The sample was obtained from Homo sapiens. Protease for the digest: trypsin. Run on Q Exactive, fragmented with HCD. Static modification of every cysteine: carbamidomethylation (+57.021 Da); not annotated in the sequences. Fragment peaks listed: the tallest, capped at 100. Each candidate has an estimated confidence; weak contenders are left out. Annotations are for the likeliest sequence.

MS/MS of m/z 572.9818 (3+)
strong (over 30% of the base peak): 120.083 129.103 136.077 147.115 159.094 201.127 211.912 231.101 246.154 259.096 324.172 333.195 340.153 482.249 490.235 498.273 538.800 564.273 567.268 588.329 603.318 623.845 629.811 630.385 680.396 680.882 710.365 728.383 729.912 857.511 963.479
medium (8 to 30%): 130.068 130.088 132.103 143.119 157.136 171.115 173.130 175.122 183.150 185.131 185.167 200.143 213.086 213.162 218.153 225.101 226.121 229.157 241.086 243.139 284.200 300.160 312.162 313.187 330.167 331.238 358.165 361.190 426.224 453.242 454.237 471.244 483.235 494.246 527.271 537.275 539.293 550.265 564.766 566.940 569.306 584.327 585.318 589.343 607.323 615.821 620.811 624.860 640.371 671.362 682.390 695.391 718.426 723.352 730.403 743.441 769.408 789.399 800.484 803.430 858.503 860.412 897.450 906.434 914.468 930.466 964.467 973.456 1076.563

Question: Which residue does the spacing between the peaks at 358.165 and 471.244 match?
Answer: The peaks are 113.079 apart, matching leucine or isoleucine (L/I) with residue mass 113.084.

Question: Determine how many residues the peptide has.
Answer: 15 residues in total.

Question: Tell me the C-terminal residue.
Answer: Lysine, written K.

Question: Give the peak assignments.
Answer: 129.103: y(1)-H2O, 130.088: y(1)-NH3, 147.115: y(1), 159.094: imm W, 231.101: a(2), 241.086: b(2)-H2O, 259.096: b(2), 284.200: internal-VLA, 300.160: internal-ELG, 330.167: a(3), 333.195: y(2), 340.153: b(3)-H2O, 358.165: b(3), 453.242: b(4)-H2O, 471.244: b(4), 482.249: y(8)++, 527.271: y(4), 538.800: y(9)++, 539.293: b(10)++, 588.329: y(10)++, 623.845: y(11)++, 640.371: y(5), 680.396: y(12)++, 729.912: y(13)++, 769.408: y(6), 963.479: y(8), 1076.563: y(9)

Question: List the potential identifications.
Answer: EEVLAVLGHELGHWK
Conf.: very high

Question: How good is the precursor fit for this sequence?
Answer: By calculation the m/z is 572.9738, which means an error of +14.0 ppm.